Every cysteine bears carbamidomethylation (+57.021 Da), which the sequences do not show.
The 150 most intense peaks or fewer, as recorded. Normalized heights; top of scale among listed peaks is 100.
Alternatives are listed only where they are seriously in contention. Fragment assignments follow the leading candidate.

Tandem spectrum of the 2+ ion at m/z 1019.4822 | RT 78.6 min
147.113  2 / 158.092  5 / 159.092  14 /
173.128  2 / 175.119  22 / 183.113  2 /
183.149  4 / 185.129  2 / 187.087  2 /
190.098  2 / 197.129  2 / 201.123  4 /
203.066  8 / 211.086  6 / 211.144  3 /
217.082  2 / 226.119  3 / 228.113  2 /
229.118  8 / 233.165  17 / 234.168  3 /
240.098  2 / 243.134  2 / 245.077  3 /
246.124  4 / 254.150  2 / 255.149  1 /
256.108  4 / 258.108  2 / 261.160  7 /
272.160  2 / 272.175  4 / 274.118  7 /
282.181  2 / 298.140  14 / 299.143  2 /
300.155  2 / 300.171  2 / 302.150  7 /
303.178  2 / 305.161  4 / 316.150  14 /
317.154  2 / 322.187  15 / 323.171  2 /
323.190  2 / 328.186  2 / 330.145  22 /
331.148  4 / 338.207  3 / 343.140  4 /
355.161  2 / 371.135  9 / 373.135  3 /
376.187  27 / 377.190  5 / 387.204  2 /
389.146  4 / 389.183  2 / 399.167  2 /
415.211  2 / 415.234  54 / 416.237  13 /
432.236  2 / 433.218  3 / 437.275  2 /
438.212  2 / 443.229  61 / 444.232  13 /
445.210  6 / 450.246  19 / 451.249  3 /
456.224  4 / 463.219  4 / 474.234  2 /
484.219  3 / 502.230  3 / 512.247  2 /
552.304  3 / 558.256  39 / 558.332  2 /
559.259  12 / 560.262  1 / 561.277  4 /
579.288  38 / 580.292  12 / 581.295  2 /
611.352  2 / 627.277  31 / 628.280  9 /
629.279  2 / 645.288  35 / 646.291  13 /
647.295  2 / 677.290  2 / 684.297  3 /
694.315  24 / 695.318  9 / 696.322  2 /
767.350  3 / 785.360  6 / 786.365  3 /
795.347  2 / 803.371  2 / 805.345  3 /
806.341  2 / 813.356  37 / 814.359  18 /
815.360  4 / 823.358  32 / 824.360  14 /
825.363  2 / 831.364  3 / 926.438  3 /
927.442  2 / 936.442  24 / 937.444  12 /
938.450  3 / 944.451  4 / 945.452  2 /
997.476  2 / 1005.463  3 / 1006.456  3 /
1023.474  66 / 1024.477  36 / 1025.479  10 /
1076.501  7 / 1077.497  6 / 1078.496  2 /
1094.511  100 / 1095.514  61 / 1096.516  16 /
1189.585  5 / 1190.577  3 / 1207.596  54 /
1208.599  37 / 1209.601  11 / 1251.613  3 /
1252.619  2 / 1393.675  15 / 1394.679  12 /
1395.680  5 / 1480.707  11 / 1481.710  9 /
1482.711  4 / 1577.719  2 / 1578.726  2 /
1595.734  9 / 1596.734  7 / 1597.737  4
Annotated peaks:
y1: 175.119
y2: 322.187
y3: 450.246
y4: 579.288
y5: 694.315
y6: 823.358
y7: 936.442
y8: 1023.474
y9: 1094.511
y10: 1207.596
y11: 1393.675
y12: 1480.707
y13: 1595.734
b3: 330.145
b4: 443.229
b5: 558.256
b6: 645.288
b7: 831.364
b8: 944.451
y1-NH3: 158.092
y2-NH3: 305.161
y3-H2O: 432.236
y3-NH3: 433.218
y4-H2O: 561.277
y5-NH3: 677.290
y6-H2O: 805.345
y8-H2O: 1005.463
y8-NH3: 1006.456
y9-H2O: 1076.501
y10-H2O: 1189.585
y13-H2O: 1577.719
b6-H2O: 627.277
b7-H2O: 813.356
b8-H2O: 926.438
b9-H2O: 997.476
a3: 302.150
a4: 415.234
a7: 803.371
internal-SL-CO: 173.128
internal-SL-H2O: 183.113
internal-IA: 185.129
internal-SL: 201.123
internal-DS: 203.066
internal-ED-CO: 217.082
internal-ID: 229.118
internal-FI-CO: 233.165
internal-EQ-H2O: 240.098
internal-LE: 243.134
internal-ED: 245.077
internal-SW-CO: 246.124
internal-IAS-H2O: 254.150
internal-SW-H2O: 256.108
internal-EQ: 258.108
internal-FI: 261.160
internal-IAS: 272.160
internal-WI-CO: 272.175
internal-SW: 274.118
internal-IDS-H2O: 298.140
internal-WI: 300.171
internal-IDS: 316.150
internal-DSW-H2O: 371.135
internal-DEQ: 373.135
internal-FID: 376.187
internal-SWI: 387.204
internal-DSW: 389.146
internal-FIDS: 463.219
internal-IDSW: 502.230
imm. W: 159.092
internal-FI-CO 13C: 234.168
internal-IDS-H2O 13C: 299.143
internal-IDS 13C: 317.154
y2 13C: 323.190
b3 13C: 331.148
internal-FID 13C: 377.190
a4 13C: 416.237
b4 13C: 444.232
y3 13C: 451.249
b5 13C: 559.259
b5 13C2: 560.262
y4 13C: 580.292
y4 13C2: 581.295
b6-H2O 13C: 628.280
b6-H2O 13C2: 629.279
b6 13C: 646.291
b6 13C2: 647.295
y5 13C: 695.318
y5 13C2: 696.322
y6-H2O 13C: 806.341
b7-H2O 13C: 814.359
b7-H2O 13C2: 815.360
y6 13C: 824.360
y6 13C2: 825.363
b8-H2O 13C: 927.442
y7 13C: 937.444
y7 13C2: 938.450
b8 13C: 945.452
y8 13C: 1024.477
y8 13C2: 1025.479
y9-H2O 13C: 1077.497
y9-H2O 13C2: 1078.496
y9 13C: 1095.514
y9 13C2: 1096.516
y10 13C: 1208.599
y10 13C2: 1209.601
y11 13C: 1394.679
y11 13C2: 1395.680
y12 13C: 1481.710
y12 13C2: 1482.711
y13-H2O 13C: 1578.726
y13 13C: 1596.734
y13 13C2: 1597.737
Rank 1: [Gln->pyro-Glu]-QAFIDSWIASLEDEQFR
Certainty: secure
Calculated mass: 2036.9480 Da; Mass error: +0.9 ppm; Share of listed intensity explained: 93%; Protein: HTH-type transcriptional regulator LuxT (luxT, B6ERN7); Position in protein: 81-97; Organism: Aliivibrio salmonicida; Stretches of unproven order: Q1-F3

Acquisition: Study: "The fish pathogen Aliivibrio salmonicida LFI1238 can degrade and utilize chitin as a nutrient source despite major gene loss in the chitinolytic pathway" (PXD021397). Sample organism: Aliivibrio salmonicida LFI1238. Experimental condition: strain: LFI1238; medium: minimal medium with 1% beta-chitin as sole carbon source; time: mid-exponential phase. Protease used: trypsin. Instrument: Q Exactive (fragmentation by HCD).